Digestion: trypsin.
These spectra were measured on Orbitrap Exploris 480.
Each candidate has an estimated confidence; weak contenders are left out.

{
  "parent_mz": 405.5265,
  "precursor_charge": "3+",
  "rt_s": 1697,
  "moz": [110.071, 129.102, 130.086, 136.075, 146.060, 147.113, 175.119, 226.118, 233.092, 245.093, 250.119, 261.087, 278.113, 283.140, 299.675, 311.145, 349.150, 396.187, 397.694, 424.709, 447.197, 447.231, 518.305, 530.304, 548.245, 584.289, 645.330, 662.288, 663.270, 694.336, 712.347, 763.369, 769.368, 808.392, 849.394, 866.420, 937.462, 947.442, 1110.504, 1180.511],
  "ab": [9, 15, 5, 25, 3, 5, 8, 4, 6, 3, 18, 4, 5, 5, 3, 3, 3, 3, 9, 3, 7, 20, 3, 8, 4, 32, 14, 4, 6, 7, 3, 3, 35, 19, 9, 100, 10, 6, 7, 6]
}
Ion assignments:
y1 175.119
y4 447.231
y5 584.289
y6 712.347
y7 769.368
y8 866.420
y9 937.462
b2 278.113
b3 349.150
y6-H2O 694.336
y8-NH3 849.394
y8-H2O++ 424.709
b2-NH3 261.087
a2 250.119
internal-APG 226.118
internal-PGQ 283.140
H immonium 110.071
Y immonium 136.075
Matches: {"NYAPGQHGQSR": "firm"}
Mods: none
Theoretical neutral mass: 1213.5588 Da
Precursor mass error: -1.0 ppm
Observed mass: 1213.558 Da